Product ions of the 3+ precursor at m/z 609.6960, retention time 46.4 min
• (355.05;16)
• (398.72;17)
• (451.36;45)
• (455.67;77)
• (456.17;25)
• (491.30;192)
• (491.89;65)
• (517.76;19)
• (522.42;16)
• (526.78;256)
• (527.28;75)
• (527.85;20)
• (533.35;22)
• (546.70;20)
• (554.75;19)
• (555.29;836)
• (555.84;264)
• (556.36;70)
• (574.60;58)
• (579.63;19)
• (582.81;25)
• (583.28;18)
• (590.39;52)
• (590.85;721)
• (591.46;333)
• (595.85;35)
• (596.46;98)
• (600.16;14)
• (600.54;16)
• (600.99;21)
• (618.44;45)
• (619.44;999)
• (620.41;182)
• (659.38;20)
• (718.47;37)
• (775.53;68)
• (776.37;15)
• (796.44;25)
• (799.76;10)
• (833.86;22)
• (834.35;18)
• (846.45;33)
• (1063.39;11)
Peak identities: y1 +K(+304.21) at 451.36, y3 +PA at 619.44, y5 +GV at 775.53, y6 +A at 846.45, b5 at 796.44, b6^2 +N at 455.67, b8^2 +AA at 526.78, b9^2 +G at 555.29, b10-H2O^2 at 595.85, b2 or b7^2 at 491.30, y5 13C at 776.37
Best match: (+304.21)-SVPAHNAAGVPAK(+304.21)
Confidence in the match: almost certain
Modifications: a TMTpro tag on the N-terminus and a TMTpro tag on K13; Protein match: Trehalose synthase (KY5_0700, A0A291Q2I5); Measured neutral mass: 1826.066 Da

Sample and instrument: In terms of species, the sample is from Streptomyces formicae. The proteins underwent trypsin digestion. Acquisition details: instrument Orbitrap Eclipse, fragmentation CID. Fragments were measured at unit resolution, so match them within 0.5 m/z.